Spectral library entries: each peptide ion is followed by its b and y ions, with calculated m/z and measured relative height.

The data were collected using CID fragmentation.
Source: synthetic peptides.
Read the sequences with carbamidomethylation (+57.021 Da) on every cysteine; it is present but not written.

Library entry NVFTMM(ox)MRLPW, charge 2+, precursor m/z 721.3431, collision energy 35
- 302.150 (49) y2
- 361.187 (2) b3
- 415.234 (2) y3
- 514.230 (4) b8 2+
- 570.772 (3) b9 2+
- 571.335 (5) y4
- 614.787 (6) y9 2+
- 619.298 (12) b10 2+
- 702.376 (1) y5
- 849.411 (4) y6
- 871.351 (2) b7
- 980.451 (3) y7
- 1027.452 (3) b8
- 1081.499 (4) y8
- 1140.536 (100) b9
- 1228.568 (3) y9

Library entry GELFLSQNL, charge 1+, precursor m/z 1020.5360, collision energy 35
- 300.155 (4) b3
- 374.203 (9) y3
- 447.224 (11) b4
- 461.235 (31) y4
- 560.308 (50) b5
- 574.320 (37) y5
- 647.340 (37) b6
- 721.388 (45) y6
- 775.398 (89) b7
- 834.472 (38) y7
- 889.441 (100) b8

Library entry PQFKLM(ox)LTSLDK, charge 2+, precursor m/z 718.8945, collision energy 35
- 226.119 (31) b2
- 262.140 (12) y2
- 373.187 (25) b3
- 375.224 (6) y3
- 462.256 (31) y4
- 488.270 (6) b8 2+
- 501.282 (38) b4
- 531.786 (12) b9 2+
- 563.304 (31) y5
- 588.328 (31) b10 2+
- 606.339 (44) y10 2+
- 614.366 (38) b5
- 645.842 (88) b11 2+
- 670.368 (31) y11 2+
- 676.388 (44) y6
- 761.401 (12) b6
- 823.423 (38) y7
- 874.486 (25) b7
- 936.507 (62) y8
- 975.533 (25) b8
- 1062.565 (6) b9
- 1064.602 (44) y9
- 1175.649 (56) b10
- 1211.670 (100) y10
- 1290.676 (38) b11